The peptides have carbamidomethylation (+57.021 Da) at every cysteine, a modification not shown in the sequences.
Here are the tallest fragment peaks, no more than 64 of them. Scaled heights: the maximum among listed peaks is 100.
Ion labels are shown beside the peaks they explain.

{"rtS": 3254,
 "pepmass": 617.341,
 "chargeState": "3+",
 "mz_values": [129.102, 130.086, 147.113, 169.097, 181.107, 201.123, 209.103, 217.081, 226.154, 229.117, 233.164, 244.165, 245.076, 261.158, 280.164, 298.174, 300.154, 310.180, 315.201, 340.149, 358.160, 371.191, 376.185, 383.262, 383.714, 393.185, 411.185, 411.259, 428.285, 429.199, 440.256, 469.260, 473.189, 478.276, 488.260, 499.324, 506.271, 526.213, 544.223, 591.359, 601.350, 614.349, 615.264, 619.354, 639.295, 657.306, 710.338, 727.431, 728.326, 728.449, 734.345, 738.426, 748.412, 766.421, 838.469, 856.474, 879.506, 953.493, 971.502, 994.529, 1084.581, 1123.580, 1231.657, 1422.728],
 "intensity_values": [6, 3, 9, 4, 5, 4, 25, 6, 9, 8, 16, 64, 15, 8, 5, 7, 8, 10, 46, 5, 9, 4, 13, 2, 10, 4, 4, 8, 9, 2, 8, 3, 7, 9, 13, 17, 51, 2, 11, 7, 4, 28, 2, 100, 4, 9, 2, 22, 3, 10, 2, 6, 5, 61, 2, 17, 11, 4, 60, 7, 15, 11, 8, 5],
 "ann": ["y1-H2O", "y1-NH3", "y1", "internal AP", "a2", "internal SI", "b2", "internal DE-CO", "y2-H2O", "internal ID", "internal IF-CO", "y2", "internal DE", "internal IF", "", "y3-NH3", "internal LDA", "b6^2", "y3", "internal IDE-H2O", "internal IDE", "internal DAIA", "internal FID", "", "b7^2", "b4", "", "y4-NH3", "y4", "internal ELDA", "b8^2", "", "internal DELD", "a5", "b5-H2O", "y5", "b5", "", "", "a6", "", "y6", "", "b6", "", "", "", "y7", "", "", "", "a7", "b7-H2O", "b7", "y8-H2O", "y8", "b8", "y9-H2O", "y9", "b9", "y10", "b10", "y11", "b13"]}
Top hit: HAPSIIFIDELDAIAPK
Reliability: very strong, 99%
Molecular formula: C86H136N20O25 | Explained intensity: 93% | Cleavages seen: 14 of 16 | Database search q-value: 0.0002 | Order not fixed by the main ion series: H1-A2, P3-S4

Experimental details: The sample: material: salivary glands (mature females); extract: soluble protein, trypsin digest. Protein cleavage by trypsin. The instrument used was Q Exactive Plus.